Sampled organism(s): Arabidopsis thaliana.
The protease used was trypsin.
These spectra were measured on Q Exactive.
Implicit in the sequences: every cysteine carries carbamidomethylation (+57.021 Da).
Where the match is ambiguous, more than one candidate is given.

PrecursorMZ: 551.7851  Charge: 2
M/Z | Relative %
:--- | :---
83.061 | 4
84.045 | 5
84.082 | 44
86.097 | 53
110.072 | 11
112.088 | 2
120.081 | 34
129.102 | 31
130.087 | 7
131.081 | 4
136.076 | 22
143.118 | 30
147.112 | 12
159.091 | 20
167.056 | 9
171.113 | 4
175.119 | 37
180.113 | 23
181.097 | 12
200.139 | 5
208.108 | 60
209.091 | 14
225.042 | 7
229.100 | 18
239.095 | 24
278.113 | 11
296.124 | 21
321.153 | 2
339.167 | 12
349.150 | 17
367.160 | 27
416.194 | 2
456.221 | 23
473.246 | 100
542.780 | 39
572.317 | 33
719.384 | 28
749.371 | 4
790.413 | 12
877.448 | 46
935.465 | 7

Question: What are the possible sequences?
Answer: QPSAFVPSNR
Confidence: 0.99

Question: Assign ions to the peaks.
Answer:
84.045	imm(Q-NH3)
112.088	imm(R-NH3)
120.081	imm(F)
175.119	y1
208.108	b2-H2O
209.091	b2-NH3
296.124	b3-NH3
367.160	b4-NH3
456.221	y4-NH3
473.246	y4
542.780	parent-H2O^2
572.317	y5
719.384	y6
790.413	y7
877.448	y8